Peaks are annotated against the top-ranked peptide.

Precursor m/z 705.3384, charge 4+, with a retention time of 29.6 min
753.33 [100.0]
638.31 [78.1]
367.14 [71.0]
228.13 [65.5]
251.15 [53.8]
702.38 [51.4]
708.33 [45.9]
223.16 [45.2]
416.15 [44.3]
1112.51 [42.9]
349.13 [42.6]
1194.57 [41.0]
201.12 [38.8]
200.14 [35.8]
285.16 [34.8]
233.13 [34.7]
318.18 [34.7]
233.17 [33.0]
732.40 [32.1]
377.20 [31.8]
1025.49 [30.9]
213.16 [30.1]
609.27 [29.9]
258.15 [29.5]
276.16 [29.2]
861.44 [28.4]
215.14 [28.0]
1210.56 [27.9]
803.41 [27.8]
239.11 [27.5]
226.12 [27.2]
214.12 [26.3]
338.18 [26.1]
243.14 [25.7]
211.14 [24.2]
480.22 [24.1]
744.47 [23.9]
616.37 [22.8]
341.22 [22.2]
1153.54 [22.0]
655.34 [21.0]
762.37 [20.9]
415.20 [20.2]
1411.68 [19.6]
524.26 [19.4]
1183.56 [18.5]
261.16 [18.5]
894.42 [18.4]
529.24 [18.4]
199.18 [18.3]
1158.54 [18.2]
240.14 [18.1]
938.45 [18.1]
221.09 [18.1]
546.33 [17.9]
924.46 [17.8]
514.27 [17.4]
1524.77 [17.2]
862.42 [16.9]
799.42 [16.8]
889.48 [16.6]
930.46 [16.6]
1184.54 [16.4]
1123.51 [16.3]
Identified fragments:
- y5, 753.33
- y4, 638.31
- b3, 367.14
- b6, 708.33
- internal DNW, 416.15
- y8, 1112.51
- b3-H2O, 349.13
- y7, 1025.49
- b5, 609.27
- y2, 338.18
- b4, 480.22
- internal LNL, 341.22
- internal EVW, 415.20
- y3, 524.26
- y9, 1183.56
- b7, 894.42
- b8^2, 529.24
- b9, 1158.54
- y6, 938.45
Possible peptides:
#1 NDHIEVWYTHLNLASSK[+57.0215]DNWYR	75%
#2 other	25%
Measured neutral mass: 2817.324 Da

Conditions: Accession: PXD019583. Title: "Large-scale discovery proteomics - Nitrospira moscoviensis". The sample was taken from Nitrospira moscoviensis. Conditions of this sample: strain: M-1; genome: NZ_CP011801.1; material: cells; medium: NOB mineral salts medium with nitrite; setting: membrane bioreactor, steady state; extract: membrane protein fraction (DDM solubilised). Cleaved with trypsin. Data were collected on Q Exactive.